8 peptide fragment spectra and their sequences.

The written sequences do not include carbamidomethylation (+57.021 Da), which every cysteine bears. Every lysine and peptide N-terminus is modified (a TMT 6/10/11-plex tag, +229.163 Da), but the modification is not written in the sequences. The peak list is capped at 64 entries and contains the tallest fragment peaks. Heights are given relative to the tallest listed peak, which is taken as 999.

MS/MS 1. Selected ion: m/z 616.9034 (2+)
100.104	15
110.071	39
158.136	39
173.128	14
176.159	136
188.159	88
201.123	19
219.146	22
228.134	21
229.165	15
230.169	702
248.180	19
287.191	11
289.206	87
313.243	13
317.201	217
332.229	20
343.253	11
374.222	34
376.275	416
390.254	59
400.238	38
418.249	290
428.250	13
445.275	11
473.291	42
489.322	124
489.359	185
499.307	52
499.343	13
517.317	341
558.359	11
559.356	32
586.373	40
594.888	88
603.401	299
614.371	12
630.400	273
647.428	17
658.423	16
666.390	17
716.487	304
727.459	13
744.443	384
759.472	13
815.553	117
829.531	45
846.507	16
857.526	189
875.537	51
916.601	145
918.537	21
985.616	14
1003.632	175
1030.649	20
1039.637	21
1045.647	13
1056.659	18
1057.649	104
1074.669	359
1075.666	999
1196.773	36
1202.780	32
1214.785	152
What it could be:
  STVLNIK (prob. 0.99)
Peaks accounted for:
230.169  intact tag
376.275  y1
744.443  b5
517.317  b3
716.487  y4
603.401  y3
418.249  b2
630.400  b4
317.201  b1
857.526  b6
489.359  y2
916.601  y6
489.322  a3
815.553  y5
289.206  a1
390.254  a2
499.307  b3-H2O
829.531  a6
586.373  y3-NH3
400.238  b2-H2O
228.134  int. LN
201.123  int. TV
173.128  int. TV-CO
428.250  int. TVLN

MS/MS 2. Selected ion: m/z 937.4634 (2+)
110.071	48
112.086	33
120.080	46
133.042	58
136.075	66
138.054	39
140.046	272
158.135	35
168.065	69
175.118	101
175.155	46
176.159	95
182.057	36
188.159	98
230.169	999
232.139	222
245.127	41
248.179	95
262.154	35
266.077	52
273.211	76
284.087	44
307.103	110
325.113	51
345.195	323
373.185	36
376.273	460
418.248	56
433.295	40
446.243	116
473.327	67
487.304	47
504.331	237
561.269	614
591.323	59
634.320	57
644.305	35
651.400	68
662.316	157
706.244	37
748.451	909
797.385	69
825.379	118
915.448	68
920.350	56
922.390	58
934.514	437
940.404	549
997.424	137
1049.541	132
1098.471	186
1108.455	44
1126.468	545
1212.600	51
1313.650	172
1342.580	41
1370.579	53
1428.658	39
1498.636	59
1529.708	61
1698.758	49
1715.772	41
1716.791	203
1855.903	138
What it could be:
  DTDTYDGEPFQK (prob. 0.99)
Peaks accounted for:
230.169  intact tag
748.451  y4
561.269  b3
940.404  b6
1126.468  b8
376.273  y1
934.514  y6
345.195  b1
504.331  y2
1098.471  a8
1313.650  y9
662.316  b4
997.424  b7
1049.541  y7
825.379  b5
446.243  b2
797.385  a5
651.400  y3
136.075  Y immonium
1498.636  b11
922.390  b6-H2O
634.320  a4
418.248  a2
1370.579  b10
1212.600  y8
487.304  y2-NH3
120.080  F immonium
1108.455  b8-H2O
245.127  int. PF
373.185  int. PFQ
644.305  b4-H2O

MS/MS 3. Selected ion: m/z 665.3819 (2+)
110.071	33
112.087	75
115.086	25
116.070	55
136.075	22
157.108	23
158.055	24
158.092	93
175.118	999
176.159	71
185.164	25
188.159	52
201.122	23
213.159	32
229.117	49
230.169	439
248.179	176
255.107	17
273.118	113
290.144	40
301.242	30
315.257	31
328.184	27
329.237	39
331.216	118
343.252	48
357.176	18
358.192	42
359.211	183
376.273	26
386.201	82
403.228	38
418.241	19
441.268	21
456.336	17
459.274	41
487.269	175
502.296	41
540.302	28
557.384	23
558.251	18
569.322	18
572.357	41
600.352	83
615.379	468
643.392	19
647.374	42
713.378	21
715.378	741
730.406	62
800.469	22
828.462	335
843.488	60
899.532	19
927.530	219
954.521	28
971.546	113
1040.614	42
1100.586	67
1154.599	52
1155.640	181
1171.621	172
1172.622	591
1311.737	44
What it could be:
  EQIDIVLDR (prob. 0.99)
Peaks accounted for:
175.118  y1
715.378  b4
615.379  y5
230.169  intact tag
828.462  b5
927.530  b6
359.211  b1
1155.640  b8
487.269  b2
331.216  a1
273.118  y2-NH3
971.546  y8
158.092  y1-NH3
600.352  b3
386.201  y3-NH3
112.087  R-NH3 immonium
730.406  y6
843.488  y7
229.117  int. ID
1040.614  b7
502.296  y4
572.357  a3
459.274  a2
290.144  y2
403.228  y3
213.159  int. IV
954.521  y8-NH3
328.184  int. DIV
185.164  int. IV-CO
157.108  y1-H2O
201.122  int. ID-CO
800.469  a5
713.378  y6-NH3
441.268  int. IDIV
899.532  a6
357.176  int. QID

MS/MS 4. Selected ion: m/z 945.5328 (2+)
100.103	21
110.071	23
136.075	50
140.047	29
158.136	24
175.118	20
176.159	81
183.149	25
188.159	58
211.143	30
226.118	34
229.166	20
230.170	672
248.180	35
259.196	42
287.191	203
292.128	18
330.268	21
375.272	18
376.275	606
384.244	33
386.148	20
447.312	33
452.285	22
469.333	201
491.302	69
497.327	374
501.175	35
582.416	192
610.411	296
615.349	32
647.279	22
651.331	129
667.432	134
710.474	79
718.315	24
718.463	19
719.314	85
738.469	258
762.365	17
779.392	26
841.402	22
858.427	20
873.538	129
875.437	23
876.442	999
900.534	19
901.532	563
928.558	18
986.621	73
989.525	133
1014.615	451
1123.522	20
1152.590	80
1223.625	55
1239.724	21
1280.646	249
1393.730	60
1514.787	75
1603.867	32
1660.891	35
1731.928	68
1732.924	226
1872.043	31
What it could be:
  GPLIGAYIPQCDK (prob. 0.99)
Peaks accounted for:
876.442  y5
230.170  intact tag
376.275  y1
901.532  b7
1014.615  b8
497.327  b3
610.411  b4
738.469  b6
1280.646  y9
287.191  b1
469.333  a3
582.416  a4
667.432  b5
989.525  y6
651.331  y3
873.538  a7
1152.590  y7
710.474  a6
1514.787  b12
986.621  a8
491.302  y2
1393.730  y10
1223.625  y8
136.075  Y immonium
259.196  a1
501.175  int. PQCD
226.118  int. PQ
384.244  b2
615.349  int. PLIGAY
1603.867  y12
211.143  int. PL
779.392  y4
183.149  int. PL-CO
452.285  int. PLIGA
1239.724  b10
858.427  y5-H2O
386.148  int. PQC
292.128  int. GAY
762.365  y4-NH3

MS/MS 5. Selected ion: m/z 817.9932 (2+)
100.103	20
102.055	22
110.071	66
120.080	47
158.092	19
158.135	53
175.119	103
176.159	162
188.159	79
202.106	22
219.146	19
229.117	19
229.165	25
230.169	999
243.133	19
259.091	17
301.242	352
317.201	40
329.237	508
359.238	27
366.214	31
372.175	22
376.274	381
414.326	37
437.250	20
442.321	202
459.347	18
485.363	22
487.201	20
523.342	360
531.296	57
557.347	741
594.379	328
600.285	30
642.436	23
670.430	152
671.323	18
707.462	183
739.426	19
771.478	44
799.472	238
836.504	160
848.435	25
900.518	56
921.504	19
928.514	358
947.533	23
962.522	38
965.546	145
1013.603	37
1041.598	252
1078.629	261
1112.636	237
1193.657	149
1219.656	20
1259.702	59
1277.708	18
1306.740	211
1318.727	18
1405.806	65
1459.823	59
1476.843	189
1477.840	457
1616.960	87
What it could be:
  VLDLEELAFK (prob. 0.99)
Peaks accounted for:
230.169  intact tag
557.347  b3
329.237  b1
376.274  y1
523.342  y2
928.514  b6
301.242  a1
594.379  y3
1078.629  y7
1041.598  b7
799.472  b5
1112.636  b8
1306.740  y9
442.321  b2
707.462  y4
836.504  y5
670.430  b4
1193.657  y8
965.546  y6
1259.702  b9
900.518  a6
120.080  F immonium
771.478  a5
1013.603  a7
414.326  a2
642.436  a4
947.533  y6-H2O
372.175  int. LEE
102.055  E immonium
487.201  int. DLEE
243.133  int. LE
229.117  int. LD
259.091  int. EE

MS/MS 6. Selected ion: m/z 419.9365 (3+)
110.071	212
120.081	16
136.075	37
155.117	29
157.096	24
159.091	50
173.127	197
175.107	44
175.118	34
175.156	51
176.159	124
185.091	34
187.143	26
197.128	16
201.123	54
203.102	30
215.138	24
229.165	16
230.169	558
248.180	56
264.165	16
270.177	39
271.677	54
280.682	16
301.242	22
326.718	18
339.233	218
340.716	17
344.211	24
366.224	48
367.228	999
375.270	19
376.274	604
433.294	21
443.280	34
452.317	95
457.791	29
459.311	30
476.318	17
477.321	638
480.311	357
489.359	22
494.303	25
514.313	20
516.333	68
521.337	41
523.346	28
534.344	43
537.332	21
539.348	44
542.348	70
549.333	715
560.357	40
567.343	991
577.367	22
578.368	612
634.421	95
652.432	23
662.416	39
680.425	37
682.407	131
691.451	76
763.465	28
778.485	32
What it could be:
  HISITTK (prob. 0.99)
Peaks accounted for:
367.228  b1
567.343  b3
549.333  b3-H2O
477.321  y2
578.368  y3
376.274  y1
230.169  intact tag
480.311  b2
339.233  a1
110.071  H immonium
173.127  int. IS-CO
452.317  a2
691.451  y4
201.123  int. IS
175.107  int. TT-CO
539.348  a3
560.357  y3-H2O
662.416  b4-H2O
680.425  b4
185.091  int. TT-H2O
778.485  y5
203.102  int. TT
459.311  y2-H2O
763.465  b5-H2O
187.143  int. IT-CO
215.138  int. IT
652.432  a4
340.716  b4++
280.682  y3-H2O++
197.128  int. IT-H2O

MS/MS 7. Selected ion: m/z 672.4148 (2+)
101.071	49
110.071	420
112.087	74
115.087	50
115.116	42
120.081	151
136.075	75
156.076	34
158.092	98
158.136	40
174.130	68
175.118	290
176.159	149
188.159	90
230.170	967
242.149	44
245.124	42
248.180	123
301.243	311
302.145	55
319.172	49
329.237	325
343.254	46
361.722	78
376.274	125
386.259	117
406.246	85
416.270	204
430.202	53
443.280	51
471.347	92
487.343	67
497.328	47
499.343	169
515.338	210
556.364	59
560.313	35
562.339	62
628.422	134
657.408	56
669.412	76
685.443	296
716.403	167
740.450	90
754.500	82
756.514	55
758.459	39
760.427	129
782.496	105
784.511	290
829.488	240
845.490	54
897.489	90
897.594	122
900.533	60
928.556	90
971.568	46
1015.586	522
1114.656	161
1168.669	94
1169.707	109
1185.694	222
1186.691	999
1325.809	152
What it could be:
  VSVIGVIQGSR (prob. 0.99)
Peaks accounted for:
230.170  intact tag
1015.586  y10
329.237  b1
301.243  a1
685.443  b5
784.511  b6
175.118  y1
829.488  y8
515.338  b3
416.270  b2
716.403  y7
628.422  b4
897.594  b7
1169.707  b10
158.092  y1-NH3
928.556  y9
406.246  y8-H2O++
112.087  R-NH3 immonium
487.343  a3
756.514  a6
302.145  y3-NH3
430.202  y4-NH3
101.071  Q immonium
319.172  y3
497.328  b3-H2O
242.149  int. IQ
245.124  y2-NH3
560.313  y5

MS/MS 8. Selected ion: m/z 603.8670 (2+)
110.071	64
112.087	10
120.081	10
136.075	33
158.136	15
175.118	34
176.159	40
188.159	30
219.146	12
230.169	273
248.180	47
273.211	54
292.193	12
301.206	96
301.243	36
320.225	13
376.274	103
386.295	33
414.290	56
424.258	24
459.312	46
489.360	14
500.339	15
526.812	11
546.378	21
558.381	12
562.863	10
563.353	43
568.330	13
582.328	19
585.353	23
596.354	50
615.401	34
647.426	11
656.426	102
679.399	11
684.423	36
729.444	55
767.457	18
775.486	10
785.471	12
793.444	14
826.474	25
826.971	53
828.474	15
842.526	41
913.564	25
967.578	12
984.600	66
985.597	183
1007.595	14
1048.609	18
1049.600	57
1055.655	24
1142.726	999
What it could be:
  AINGVM(+15.99)K (prob. 0.90)
Peaks accounted for:
230.169  intact tag
376.274  y1
656.426  a5
301.206  b1
414.290  b2
729.444  y5-CH4SO
273.211  a1
459.312  y2-CH4SO
842.526  y6-CH4SO
684.423  b5
615.401  y4-CH4SO
386.295  a2
585.353  b4
767.457  b6-CH4SO
500.339  a3
793.444  y5
568.330  b4-NH3
558.381  y3-CH4SO
679.399  y4

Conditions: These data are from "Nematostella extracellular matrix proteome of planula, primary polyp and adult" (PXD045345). The sample was obtained from Nematostella vectensis. The digest was prepared with trypsin. The mass spectrometer was Q Exactive.